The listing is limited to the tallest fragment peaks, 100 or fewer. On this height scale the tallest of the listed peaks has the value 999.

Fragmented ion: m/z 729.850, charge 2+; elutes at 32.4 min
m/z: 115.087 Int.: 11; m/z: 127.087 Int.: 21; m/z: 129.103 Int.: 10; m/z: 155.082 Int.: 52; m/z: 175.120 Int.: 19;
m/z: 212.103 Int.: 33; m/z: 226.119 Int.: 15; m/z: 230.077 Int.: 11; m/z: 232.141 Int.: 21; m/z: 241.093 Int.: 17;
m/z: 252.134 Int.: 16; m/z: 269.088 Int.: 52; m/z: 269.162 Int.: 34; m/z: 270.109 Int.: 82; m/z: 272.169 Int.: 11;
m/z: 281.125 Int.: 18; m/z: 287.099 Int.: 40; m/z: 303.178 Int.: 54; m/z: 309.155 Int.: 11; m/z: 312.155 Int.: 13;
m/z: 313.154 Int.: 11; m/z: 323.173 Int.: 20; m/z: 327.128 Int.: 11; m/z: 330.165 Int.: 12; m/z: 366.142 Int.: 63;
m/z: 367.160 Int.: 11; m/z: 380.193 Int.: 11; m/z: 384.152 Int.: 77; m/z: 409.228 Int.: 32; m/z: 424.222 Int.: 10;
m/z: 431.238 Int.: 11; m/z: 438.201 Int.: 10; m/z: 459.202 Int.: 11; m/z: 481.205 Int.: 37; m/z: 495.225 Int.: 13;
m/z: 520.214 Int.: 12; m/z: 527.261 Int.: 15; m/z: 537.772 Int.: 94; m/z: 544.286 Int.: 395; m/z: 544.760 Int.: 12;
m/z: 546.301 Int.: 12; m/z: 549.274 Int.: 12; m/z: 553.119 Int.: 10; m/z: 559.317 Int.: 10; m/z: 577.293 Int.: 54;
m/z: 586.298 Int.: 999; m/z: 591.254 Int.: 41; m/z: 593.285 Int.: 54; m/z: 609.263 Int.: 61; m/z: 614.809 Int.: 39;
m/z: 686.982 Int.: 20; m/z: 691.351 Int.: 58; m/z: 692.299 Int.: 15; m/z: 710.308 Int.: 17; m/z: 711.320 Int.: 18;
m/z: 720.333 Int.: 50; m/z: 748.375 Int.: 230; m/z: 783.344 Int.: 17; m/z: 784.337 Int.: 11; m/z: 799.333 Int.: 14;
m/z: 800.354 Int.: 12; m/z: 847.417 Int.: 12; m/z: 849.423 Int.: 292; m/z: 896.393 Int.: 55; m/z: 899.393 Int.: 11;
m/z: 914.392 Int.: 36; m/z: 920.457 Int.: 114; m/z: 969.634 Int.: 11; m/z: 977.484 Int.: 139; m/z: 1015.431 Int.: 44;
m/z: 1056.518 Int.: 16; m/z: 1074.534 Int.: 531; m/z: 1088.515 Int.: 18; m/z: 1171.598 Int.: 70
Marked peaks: y_1+ = 175.12, y_2+ = 232.14, y_3+ = 303.18, y_6+ = 544.29, y_7+ = 691.35, y_8+ = 748.38, y_9+ = 849.42, y_10+ = 920.46, y_11+ = 977.48, y_12+ = 1074.53, y_12++ = 537.77, y_13+ = 1171.60, y_13++ = 586.30, y_14++ = 614.81, y_6-NH3+ = 527.26, y_12-H2O+ = 1056.52, y_13-H2O++ = 577.29, b_3-H2O+ = 270.11, b_4-H2O+ = 367.16, internal GP-CO = 127.09, internal GP = 155.08, internal PGA = 226.12, internal GPP = 252.13, internal GPPG = 309.16, internal PGSA = 313.15, internal PPGA = 323.17, internal PPGAT = 424.22
Proposed peptide: TQ[Deamidated]GPPGATGFPGSAGR
Reliability: 98%
Modified residues: deamidation on Q2 | Formula: C62H95N19O22 | Observed mass: 1457.685 Da | Order not fixed by the main ion series: T1-Q2, P11-S13

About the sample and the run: Sample from Homo sapiens. Dissociation method: HCD.